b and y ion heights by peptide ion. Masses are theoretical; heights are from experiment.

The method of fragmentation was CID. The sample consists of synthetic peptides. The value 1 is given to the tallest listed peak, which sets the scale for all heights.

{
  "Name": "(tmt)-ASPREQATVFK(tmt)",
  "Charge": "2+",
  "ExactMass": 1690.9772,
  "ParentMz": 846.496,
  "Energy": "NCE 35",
  "ions": [[301.207,0.115,"b1"],[376.276,0.923,"y1"],[385.722,0.115,"b5++"],[388.239,0.231,"b2"],[485.292,0.038,"b3"],[523.344,1.000,"y2"],[526.303,0.539,"y7++"],[535.793,0.115,"b8++"],[585.327,0.231,"b9++"],[604.353,0.077,"y8++"],[622.413,0.192,"y3"],[641.393,0.077,"b4"],[652.880,0.923,"y9++"],[658.862,0.231,"b10++"],[696.396,0.615,"y10++"],[723.460,0.423,"y4"],[770.436,0.539,"b5"],[794.497,0.461,"y5"],[898.494,0.077,"b6"],[922.556,0.346,"y6"],[969.531,0.115,"b7"],[1051.599,0.231,"y7"],[1070.579,0.269,"b8"],[1169.648,0.692,"b9"],[1304.752,0.154,"y9"],[1316.716,1.000,"b10"],[1391.784,0.308,"y10"]]
}

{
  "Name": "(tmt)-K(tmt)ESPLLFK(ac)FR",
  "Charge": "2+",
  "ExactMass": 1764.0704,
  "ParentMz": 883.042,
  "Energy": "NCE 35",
  "ions": [[322.187,0.050,"y2"],[376.726,0.120,"y5++"],[433.268,0.020,"y6++"],[492.293,0.140,"y3"],[507.323,0.230,"b5++"],[563.865,0.350,"b6++"],[587.428,0.530,"b1"],[637.400,0.200,"b7++"],[639.361,0.170,"y4"],[716.471,0.660,"b2"],[722.452,0.800,"b8++"],[752.445,0.130,"y5"],[795.987,0.320,"b9++"],[803.503,0.450,"b3"],[865.529,0.120,"y6"],[900.555,0.020,"b4"],[962.582,0.480,"y7"],[1013.640,0.290,"b5"],[1049.614,1.000,"y8"],[1126.724,0.450,"b6"],[1178.657,0.690,"y9"],[1273.792,0.340,"b7"],[1443.898,0.200,"b8"],[1590.966,0.300,"b9"]]
}

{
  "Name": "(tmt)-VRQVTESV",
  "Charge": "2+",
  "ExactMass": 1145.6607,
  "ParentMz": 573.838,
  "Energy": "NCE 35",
  "ions": [[205.118,0.050,"y2"],[329.239,0.040,"b1"],[334.161,0.020,"y3"],[356.737,0.070,"b4++"],[407.261,0.120,"b5++"],[471.782,1.000,"b6++"],[485.340,0.070,"b2"],[515.298,0.430,"b7++"],[534.277,0.010,"y5"],[613.398,0.020,"b3"],[712.467,0.060,"b4"],[813.514,0.050,"b5"],[818.437,0.060,"y7"],[942.557,0.120,"b6"],[1029.589,0.030,"b7"]]
}